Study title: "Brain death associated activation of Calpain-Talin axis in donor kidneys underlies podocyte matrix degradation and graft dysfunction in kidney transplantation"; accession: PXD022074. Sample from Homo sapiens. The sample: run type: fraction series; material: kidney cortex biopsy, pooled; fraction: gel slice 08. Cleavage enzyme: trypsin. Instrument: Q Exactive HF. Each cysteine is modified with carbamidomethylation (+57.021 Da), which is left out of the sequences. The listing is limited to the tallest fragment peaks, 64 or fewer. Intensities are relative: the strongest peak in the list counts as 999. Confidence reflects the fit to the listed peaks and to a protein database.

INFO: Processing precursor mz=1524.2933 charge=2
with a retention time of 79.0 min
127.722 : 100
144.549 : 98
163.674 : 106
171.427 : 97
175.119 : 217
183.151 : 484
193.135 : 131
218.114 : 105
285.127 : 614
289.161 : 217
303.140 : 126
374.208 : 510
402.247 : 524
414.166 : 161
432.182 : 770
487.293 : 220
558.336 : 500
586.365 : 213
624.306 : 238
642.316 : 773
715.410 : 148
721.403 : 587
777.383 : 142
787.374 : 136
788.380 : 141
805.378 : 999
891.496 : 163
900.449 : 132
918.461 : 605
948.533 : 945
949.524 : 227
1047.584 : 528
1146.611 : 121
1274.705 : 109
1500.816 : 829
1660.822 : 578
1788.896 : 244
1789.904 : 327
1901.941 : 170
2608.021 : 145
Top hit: (+42.01)-LM(+15.99)EPIYLVEIQCPEQVVGGIYGVLNR, probability 0.85
Mods: acetylation on the N-terminus and oxidation on M2
Theoretical neutral mass: 3046.5508 Da
Precursor error: +7.0 ppm
Share of listed intensity explained: 83%
Backbone bonds with an ion: 17 of 25
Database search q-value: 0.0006
Protein: Elongation factor 2 (EEF2, P13639)
Precursor neutral mass: 3046.572 Da
Stretches of unproven order: L1-M2, P4-I5, V8-I10, P13-E14, Q15-V16, G19-I20, G22-V23
Peaks accounted for:
175.12,y1
285.13,b2-H2O
289.16,y2
303.14,b2
374.21,int PIY
402.25,y3
414.17,b3-H2O
432.18,b3
487.29,int PIYL
558.34,y5
624.31,b5-H2O
642.32,b5
721.40,y6
777.38,a6
787.37,b6-H2O
805.38,b6
891.50,y8
900.45,b7-H2O
918.46,b7
948.53,y9
1047.58,y10
1274.71,y12
1500.82,y14
1660.82,y15
1788.90,y16
1789.90,y16 M+1